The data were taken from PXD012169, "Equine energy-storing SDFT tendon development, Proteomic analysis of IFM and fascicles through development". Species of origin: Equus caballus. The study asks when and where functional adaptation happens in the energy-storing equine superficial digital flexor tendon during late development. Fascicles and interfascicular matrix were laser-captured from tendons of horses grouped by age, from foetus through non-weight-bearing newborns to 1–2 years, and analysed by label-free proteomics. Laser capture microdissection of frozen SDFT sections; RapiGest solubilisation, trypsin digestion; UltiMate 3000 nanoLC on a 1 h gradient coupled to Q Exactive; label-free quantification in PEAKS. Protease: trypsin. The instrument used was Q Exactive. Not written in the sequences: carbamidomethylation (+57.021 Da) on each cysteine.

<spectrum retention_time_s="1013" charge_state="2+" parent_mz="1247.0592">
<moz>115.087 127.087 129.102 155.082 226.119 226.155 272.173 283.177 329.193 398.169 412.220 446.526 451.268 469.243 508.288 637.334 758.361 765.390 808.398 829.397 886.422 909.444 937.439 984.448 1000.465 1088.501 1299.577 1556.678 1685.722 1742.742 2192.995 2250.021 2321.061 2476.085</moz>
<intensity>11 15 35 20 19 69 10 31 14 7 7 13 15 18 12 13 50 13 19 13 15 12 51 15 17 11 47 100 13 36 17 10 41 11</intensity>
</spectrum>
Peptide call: GDAGPAGPKGEP(+15.99)GSP(+15.99)GENGAP(+15.99)GQMGPR, probability 0.70 or anything else, probability 0.30
Observed mass: 2492.104 Da
Identified fragments: {"int GP-CO": 127.087, "int GP": 155.082, "int AGP": 226.119, "int PK": 226.155, "y2": 272.173, "int GPK": 283.177, "y3": 329.193, "b5": 398.169, "int PKGE": 412.220, "int PAGPK": 451.268, "int PAGPKG": 508.288, "y7": 758.361, "b10": 808.398, "y8": 829.397, "y9": 886.422, "a11": 909.444, "b11": 937.439, "y20²⁺": 984.448, "y10": 1000.465, "y23-NH3²⁺": 1088.501, "y13": 1299.577, "y16": 1556.678, "y17": 1685.722, "y18": 1742.742, "y23": 2192.995, "y24": 2250.021, "y25": 2321.061}